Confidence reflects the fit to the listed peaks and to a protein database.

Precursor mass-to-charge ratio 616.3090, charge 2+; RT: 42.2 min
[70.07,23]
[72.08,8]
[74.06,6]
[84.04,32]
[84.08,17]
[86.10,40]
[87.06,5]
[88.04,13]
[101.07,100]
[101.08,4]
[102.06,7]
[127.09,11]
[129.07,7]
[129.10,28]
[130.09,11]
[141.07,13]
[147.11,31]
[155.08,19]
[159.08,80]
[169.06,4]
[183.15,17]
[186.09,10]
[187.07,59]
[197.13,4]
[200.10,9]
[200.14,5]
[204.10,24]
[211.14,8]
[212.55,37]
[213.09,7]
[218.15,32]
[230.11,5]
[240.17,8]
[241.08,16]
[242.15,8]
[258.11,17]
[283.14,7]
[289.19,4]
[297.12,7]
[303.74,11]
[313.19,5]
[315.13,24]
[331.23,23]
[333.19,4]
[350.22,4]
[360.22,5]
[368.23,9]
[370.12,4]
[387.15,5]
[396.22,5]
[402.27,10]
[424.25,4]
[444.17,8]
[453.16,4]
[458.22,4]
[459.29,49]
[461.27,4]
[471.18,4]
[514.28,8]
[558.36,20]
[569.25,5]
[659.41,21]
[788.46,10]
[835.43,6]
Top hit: DAQEETVGALAK
Probability: 0.90
Other candidates: none found
Chemical formula: C51H86N14O21
Theoretical neutral mass: 1230.6092 Da
Mass error: -4.7 ppm
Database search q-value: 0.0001
Measured neutral mass: 1230.603 Da
Order not shown by the fragments: D1-A2
Fragment assignments:
m/z 72.08: imm(V)
m/z 74.06: imm(T)
m/z 84.04: imm(E-H2O)
m/z 84.08: imm(K-NH3)
m/z 86.10: imm(L/I)
m/z 88.04: a1
m/z 101.07: imm(Q)
m/z 102.06: imm(E)
m/z 129.07: int GA
m/z 129.10: y1-H2O
m/z 130.09: y1-NH3
m/z 147.11: y1
m/z 159.08: a2
m/z 169.06: b2-H2O
m/z 187.07: b2
m/z 200.10: int AQ
m/z 200.14: y2-H2O
m/z 218.15: y2
m/z 230.11: int QE-CO
m/z 242.15: int GAL
m/z 258.11: int QE
m/z 297.12: b3-H2O
m/z 313.19: int GALA
m/z 315.13: b3
m/z 331.23: y3
m/z 387.15: int QEE
m/z 402.27: y4
m/z 444.17: b4
m/z 459.29: y5
m/z 514.28: y10-H2O(2+)
m/z 558.36: y6
m/z 659.41: y7
m/z 788.46: y8

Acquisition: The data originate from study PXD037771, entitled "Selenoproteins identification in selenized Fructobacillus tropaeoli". This one is from Fructobacillus tropaeoli. Recorded for this sample: strain: CRL 2034; material: cell-free extract; medium: MRSf; time: 24 h growth; extract: size-exclusion chromatography selenium peak fraction, trypsin digest. The protein sample was treated with trypsin for digestion. Run on Q Exactive HF, fragmented with HCD.